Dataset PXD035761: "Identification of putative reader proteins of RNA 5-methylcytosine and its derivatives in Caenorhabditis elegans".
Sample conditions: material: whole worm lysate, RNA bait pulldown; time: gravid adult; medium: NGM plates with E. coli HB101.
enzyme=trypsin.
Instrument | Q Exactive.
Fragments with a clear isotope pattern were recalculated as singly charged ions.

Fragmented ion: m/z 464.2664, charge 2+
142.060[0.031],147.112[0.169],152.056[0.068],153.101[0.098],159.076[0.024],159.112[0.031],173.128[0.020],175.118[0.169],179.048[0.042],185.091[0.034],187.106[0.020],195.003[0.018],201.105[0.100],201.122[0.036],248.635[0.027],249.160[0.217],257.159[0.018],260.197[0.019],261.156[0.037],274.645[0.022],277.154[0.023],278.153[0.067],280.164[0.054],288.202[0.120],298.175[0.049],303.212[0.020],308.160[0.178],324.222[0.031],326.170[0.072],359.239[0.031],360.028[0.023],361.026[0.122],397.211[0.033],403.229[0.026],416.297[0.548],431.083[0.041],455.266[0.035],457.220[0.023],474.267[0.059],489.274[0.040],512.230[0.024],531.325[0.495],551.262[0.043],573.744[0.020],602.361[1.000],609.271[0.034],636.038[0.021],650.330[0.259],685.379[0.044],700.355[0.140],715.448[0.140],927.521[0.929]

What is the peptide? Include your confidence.
- (pyro)-QTIADLRK (near certain)

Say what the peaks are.
y1 147.112; a2 185.091; y4-H2O^2 257.159; a3 298.175; y2 303.212; b3-H2O 308.160; b3 326.170; b4 397.211; y3 416.297; precursor-H2O^2 455.266; b5 512.230; y4 531.325; y5 602.361; y6 715.448; precursor 927.521

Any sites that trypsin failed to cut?
Yes, 1; the enzyme did not cut after R7.

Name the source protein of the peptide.
Rho-associated protein kinase let-502 (let-502, P92199), residues 816 to 823.

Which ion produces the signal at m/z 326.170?
The peak at m/z 326.170 belongs to b3, i.e. the first 3 residues (QTI), charge 1+.

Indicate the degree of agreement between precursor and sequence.
The calculated m/z comes out at 464.2665, for an error of -0.3 ppm.